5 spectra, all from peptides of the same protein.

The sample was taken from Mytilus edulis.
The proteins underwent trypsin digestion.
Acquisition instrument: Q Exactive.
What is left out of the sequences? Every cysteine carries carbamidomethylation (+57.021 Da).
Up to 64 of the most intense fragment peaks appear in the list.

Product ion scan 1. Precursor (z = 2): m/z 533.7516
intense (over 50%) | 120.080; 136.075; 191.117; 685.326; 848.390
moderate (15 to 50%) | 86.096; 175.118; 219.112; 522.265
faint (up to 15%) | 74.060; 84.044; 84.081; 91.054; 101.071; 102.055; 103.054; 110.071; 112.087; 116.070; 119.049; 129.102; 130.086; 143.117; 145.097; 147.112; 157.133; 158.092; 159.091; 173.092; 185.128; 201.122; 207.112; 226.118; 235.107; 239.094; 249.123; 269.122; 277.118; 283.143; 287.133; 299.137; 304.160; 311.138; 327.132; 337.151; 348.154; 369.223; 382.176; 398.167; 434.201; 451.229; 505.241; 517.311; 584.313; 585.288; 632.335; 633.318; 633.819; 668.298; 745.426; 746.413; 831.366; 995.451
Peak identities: 175.118 y1 | 304.160 y2 | 451.229 y3 | 522.265 y4 | 685.326 y5 | 848.390 y6 | 995.451 y7 | 219.112 b2 | 382.176 b3 | 158.092 y1-NH3 | 287.133 y2-NH3 | 434.201 y3-NH3 | 505.241 y4-NH3 | 668.298 y5-NH3 | 831.366 y6-NH3 | 191.117 a2 | 207.112 int YA-CO | 235.107 int YA | 249.123 int FE-CO | 277.118 int FE | 283.143 int FY-CO | 299.137 int YY-CO | 311.138 int FY | 327.132 int YY | 348.154 int AFE | 398.167 int YYA | 84.044 imm(E-H2O) | 102.055 imm(E) | 112.087 imm(R-NH3) | 120.080 imm(F) | 136.075 imm(Y)
Best hit: AFYYAFER
How sure: secure, 99%
Other contenders: none close

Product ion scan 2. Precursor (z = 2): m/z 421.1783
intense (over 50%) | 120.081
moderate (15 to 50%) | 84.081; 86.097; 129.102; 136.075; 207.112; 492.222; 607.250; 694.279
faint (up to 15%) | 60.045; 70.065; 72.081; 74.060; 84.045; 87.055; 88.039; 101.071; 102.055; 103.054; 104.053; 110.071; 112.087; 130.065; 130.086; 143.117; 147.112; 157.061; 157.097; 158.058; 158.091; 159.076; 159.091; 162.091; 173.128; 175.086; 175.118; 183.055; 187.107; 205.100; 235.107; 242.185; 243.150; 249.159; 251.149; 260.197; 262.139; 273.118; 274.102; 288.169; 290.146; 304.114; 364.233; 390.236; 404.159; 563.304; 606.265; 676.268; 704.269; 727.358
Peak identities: 175.118 y1 | 290.146 y2 | 492.222 y4 | 607.250 y5 | 694.279 y6 | 235.107 b2 | 158.091 y1-NH3 | 273.118 y2-NH3 | 404.159 y3-NH3 | 676.268 y6-H2O | 207.112 a2 | 274.102 int SDA | 60.045 imm(S) | 88.039 imm(D) | 104.053 imm(M) | 112.087 imm(R-NH3) | 120.081 imm(F)
Best hit: FSDAMDR
How sure: secure, 99%
Other contenders: none close

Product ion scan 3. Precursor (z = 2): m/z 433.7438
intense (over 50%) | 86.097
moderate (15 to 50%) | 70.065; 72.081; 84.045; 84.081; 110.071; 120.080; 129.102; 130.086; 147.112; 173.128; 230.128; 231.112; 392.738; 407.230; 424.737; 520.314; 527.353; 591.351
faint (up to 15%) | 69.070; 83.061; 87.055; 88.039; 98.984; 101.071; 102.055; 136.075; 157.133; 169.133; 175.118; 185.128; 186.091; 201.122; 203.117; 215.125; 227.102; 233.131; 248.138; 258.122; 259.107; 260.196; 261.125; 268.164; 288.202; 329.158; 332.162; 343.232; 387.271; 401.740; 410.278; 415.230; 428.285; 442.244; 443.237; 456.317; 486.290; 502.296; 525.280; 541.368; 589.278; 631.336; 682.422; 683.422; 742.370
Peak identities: 147.112 y1 | 260.196 y2 | 407.230 y3 | 520.314 y4 | 591.351 y5 | 129.102 y1-H2O | 130.086 y1-NH3 | 343.232 y3-CH4SO | 456.317 y4-CH4SO | 527.353 y5-CH4SO | 258.122 b2-H2O | 259.107 b2-NH3 | 329.158 b3-H2O | 442.244 b4-H2O | 589.278 b5-H2O | 101.071 a1 | 248.138 a2 | 424.737 prec-H2O 2+ | 332.162 int ALM[Oxidation] | 84.045 imm(Q-NH3) | 84.081 imm(K-NH3) | 86.097 imm(L/I) | 120.080 imm(F)
Best hit: QFALM[Oxidation]IK
How sure: secure, 99%
Other contenders: none close

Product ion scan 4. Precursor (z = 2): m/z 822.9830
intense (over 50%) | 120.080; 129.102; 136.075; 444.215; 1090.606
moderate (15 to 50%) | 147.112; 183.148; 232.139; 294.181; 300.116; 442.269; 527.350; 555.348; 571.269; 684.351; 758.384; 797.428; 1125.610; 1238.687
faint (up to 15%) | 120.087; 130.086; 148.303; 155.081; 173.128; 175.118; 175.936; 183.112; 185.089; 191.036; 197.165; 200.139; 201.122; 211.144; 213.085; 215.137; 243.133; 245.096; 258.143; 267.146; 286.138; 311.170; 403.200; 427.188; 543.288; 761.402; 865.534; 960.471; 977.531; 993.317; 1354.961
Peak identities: 147.112 y1 | 294.181 y2 | 1090.606 y10 | 200.139 b2 | 442.269 b4 | 555.348 b5 | 1125.610 b11 | 1238.687 b12 | 129.102 y1-H2O | 130.086 y1-NH3 | 183.112 b2-NH3 | 311.170 b3-H2O | 527.350 a5 | 300.116 int PSD | 571.269 int PSDVTA | 120.080 imm(F)
Best hit: KAELLPSDVTALIFK
How sure: secure, 99%
Other contenders: none close

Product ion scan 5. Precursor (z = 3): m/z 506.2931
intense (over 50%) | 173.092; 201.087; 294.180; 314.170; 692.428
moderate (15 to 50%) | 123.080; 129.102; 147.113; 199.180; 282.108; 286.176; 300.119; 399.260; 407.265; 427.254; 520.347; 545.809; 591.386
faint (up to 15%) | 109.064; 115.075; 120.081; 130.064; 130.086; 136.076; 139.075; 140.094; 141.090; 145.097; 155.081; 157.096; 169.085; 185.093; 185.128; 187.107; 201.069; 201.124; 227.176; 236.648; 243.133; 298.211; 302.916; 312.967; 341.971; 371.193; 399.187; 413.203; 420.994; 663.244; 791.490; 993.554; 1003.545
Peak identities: 147.113 y1 | 294.180 y2 | 407.265 y3 | 520.347 y4 | 591.386 y5 | 692.428 y6 | 993.554 y9 | 545.809 y10 2+ | 201.087 b2 | 314.170 b3 | 427.254 b4 | 129.102 y1-H2O | 130.086 y1-NH3 | 173.092 a2 | 286.176 a3 | 399.260 a4 | 157.096 int PS-CO | 185.093 int PS | 185.128 int AL | 199.180 int LL-CO | 201.124 int VT | 227.176 int LL | 243.133 int EL | 282.108 int PSD-H2O | 298.211 int ALI | 300.119 int PSD | 399.187 int PSDV | 413.203 int LPSD | 120.081 imm(F)
Best hit: AELLPSDVTALIFK
How sure: secure, 99%
Other contenders: none close

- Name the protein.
  DUOX (MEDL_49121, A0A8S3TS27).

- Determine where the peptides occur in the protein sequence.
  FSDAMDR (242-248), QFALMIK (401-407), AFYYAFER (565-572), KAELLPSDVTALIFK (779-793), AELLPSDVTALIFK (780-793).

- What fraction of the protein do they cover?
  They cover 37 of 1052 residues (4%).